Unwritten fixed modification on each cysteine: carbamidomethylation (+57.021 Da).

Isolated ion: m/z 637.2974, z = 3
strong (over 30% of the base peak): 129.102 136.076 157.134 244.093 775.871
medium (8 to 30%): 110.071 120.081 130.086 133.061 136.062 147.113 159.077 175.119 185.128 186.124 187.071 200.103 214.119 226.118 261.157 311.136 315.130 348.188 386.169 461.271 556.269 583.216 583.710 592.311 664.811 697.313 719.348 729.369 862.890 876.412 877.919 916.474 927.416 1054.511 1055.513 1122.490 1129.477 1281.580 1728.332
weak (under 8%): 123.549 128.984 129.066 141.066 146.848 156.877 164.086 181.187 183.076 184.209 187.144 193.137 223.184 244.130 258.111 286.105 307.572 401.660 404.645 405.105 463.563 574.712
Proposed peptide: no confident match

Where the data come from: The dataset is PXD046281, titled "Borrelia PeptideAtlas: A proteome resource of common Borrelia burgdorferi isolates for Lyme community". Sample: Borreliella burgdorferi. Cultured spirochetes; membrane proteins enriched by surface biotinylation, total proteome fractionated by high pH reversed-phase chromatography; tryptic digests analysed by LC-MS/MS (Q Exactive and other instruments). Recorded for this sample: run type: fraction series; strain: B31-5A4; extract: total proteome, high pH reversed-phase fractionation; fraction: fraction 3.